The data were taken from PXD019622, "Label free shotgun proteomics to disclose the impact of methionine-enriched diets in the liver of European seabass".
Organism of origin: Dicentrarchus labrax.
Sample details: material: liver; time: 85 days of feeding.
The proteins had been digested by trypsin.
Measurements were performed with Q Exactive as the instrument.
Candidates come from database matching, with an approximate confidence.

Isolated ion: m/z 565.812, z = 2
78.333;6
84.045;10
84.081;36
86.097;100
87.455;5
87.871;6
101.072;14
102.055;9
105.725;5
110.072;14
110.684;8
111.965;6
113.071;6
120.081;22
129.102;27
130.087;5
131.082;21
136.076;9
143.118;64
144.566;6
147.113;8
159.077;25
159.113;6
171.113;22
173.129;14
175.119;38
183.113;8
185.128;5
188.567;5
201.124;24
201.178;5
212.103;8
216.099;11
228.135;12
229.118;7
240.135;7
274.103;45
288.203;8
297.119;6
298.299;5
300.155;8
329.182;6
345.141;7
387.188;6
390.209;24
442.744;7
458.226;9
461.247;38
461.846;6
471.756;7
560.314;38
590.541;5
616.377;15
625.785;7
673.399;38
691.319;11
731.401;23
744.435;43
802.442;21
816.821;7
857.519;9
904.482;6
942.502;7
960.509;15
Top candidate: SADIALVAGGTR (99%)
Modified residues: none | Chemical formula: C47H83N15O17 | Matched intensity: 58% | Bonds covered: 8 of 11 | Protein match: Large ribosomal subunit protein uL2m (mrpl2, A0A8C4IIZ2) | Organism: Dicentrarchus labrax | Order taken from the database: S1-A2, G9-T11
Annotation:
86.097  immonium L/I
143.118  int. VA-CO
274.103  b3
744.435  y8
461.247  y5
175.119  y1
673.399  y7
560.314  y6
159.077  b2
201.124  int. DI-CO
390.209  y4
171.113  int. VA
131.082  a2
228.135  int. VAG
216.099  int. GGT
458.226  b5
857.519  y9
300.155  int. ADI
229.118  int. DI
387.188  b4
185.128  int. IA